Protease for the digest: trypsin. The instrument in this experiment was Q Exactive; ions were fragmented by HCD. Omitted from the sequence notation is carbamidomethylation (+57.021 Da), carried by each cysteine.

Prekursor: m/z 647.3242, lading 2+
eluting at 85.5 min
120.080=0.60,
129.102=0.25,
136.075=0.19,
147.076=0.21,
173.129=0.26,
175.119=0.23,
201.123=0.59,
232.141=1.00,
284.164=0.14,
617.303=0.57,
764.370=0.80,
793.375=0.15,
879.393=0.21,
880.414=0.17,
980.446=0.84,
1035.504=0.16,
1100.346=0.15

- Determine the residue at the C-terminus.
  It is arginine (R).

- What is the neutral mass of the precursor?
  It is 1292.634 Da, since (m/z − 1.00728) × 2 gives that value.

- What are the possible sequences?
  ISITDFGGVGDGR
Conf.: 0.99

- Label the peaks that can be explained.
  232.141 y2+
980.446 y10+
764.370 y8+
120.080 imm(F)
201.123 b2+
617.303 y7+
173.129 a2+
175.119 y1+
879.393 y9+

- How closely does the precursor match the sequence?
  Against the calculated m/z of 647.3253, the error is -1.7 ppm.

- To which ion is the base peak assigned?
  At m/z 232.141: y2+, corresponding to the last 2 residues (GR), charge 1+.

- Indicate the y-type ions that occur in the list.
  y1, y2, y7, y8, y9 and y10.

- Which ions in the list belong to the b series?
  b2.